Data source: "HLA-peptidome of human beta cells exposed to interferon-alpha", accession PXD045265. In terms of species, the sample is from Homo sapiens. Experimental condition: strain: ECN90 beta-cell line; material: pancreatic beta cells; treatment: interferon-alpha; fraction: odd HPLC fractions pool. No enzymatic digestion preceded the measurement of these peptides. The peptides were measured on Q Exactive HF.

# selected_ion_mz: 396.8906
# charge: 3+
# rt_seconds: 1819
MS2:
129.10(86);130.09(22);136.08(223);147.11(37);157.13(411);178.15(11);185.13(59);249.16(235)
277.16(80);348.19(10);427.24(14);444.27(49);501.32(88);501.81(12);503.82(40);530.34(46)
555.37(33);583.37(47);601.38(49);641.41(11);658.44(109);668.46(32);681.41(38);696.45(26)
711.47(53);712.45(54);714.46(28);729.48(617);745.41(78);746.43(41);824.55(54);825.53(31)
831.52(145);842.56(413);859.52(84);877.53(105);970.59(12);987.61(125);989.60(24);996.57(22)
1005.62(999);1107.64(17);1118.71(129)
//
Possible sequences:
- KMALPM[Oxidation]PTKR (prob. 60%)
Observed mass: 1187.650 Da
Fragment ions: {"501.32": "y4", "745.41": "y6", "444.27": "b4", "681.41": "y6-CH4SO", "996.57": "y9-CH4SO", "427.24": "b4-NH3"}